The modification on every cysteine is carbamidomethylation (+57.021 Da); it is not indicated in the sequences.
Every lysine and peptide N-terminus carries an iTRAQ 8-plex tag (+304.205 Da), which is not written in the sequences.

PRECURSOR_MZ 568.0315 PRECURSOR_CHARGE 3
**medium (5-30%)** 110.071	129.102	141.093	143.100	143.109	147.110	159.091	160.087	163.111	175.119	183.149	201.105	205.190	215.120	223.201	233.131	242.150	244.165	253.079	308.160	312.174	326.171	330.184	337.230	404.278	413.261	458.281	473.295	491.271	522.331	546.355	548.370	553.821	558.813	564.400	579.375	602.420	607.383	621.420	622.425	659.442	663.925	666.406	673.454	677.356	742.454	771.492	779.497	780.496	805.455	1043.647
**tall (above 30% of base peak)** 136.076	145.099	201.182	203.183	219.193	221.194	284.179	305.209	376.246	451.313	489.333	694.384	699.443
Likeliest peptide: ALGLPIERPK
Reliability: 0.99
Mods: only the fixed ones | Protein match: Citrate synthase (C7M84_012693, A0A423SYM7) | Location: 445-454 | Species: Penaeus vannamei | Measured neutral mass: 1701.073 Da | Order not shown by the fragments: P5-R8
Marked peaks: [(451.313, "y1"), (548.370, "y2"), (1043.647, "y6"), (522.331, "y6++"), (607.383, "y8++"), (663.925, "y9++"), (376.246, "b1"), (489.333, "b2"), (546.355, "b3"), (659.442, "b4")]

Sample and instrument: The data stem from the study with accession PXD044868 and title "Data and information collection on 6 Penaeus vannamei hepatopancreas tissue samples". The sample comes from Penaeus vannamei. Sample details: material: hepatopancreas; treatment: white spot syndrome virus infection; time: 12 h post infection. Peptides were generated by digestion with trypsin. Source instrument: Q Exactive HF.